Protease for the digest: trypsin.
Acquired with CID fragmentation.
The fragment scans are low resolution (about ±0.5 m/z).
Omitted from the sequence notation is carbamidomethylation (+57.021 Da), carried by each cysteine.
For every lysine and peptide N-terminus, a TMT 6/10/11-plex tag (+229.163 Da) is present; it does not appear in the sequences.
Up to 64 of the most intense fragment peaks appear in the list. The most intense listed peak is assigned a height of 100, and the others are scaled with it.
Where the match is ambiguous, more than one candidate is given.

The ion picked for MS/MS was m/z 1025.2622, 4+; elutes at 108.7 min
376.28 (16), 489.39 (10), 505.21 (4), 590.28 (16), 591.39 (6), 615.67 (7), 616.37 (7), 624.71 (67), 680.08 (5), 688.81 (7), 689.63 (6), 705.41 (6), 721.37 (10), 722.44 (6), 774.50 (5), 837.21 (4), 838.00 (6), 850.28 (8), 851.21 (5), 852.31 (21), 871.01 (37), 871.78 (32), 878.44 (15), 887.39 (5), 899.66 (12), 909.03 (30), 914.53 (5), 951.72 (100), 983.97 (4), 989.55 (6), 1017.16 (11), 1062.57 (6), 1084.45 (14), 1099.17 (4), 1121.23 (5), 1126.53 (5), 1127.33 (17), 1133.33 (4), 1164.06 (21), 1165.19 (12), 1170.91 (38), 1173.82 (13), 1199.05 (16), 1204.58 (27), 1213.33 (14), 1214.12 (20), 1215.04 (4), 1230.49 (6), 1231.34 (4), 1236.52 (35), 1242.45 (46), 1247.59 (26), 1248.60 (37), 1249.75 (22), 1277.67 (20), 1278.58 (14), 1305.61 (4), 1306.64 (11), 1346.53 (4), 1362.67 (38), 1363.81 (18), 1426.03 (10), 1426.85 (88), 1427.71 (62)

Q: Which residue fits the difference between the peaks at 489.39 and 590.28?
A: The two peaks differ by 100.89; this matches threonine (T), residue mass 101.05.

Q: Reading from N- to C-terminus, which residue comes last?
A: Lysine, K.

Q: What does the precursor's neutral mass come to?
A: Using (m/z − 1.00728) × 4, the mass is 4097.020 Da.

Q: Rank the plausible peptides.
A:
#1 HQYYNQEWTLWDRFEVQGLQPNGEEMTLK, 99%

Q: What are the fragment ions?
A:
376.28: y1
489.39: y2
590.28: y3
591.39: y3 iso1
624.71: y9++
721.37: y4
722.44: y4 iso1
850.28: y5
851.21: y5 iso1
871.01: b18+++
878.44: y14-NH3++ or y14-H2O++
951.72: y15++
1099.17: b14++
1213.33: b16++
1230.49: y9-NH3
1231.34: y9-NH3 iso1
1247.59: y9
1305.61: b18++
1426.03: b20++

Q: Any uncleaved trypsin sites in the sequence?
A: The chain stayed uncut after R13, which makes 1.

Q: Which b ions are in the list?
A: b14, b16, b18 and b20.

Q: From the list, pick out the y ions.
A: y1, y2, y3, y4, y5, y9 and y15.

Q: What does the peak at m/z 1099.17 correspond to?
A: The ion b14++ gives the peak at m/z 1099.17; it corresponds to the first 14 residues (HQYYNQEWTLWDRF), charge 2+.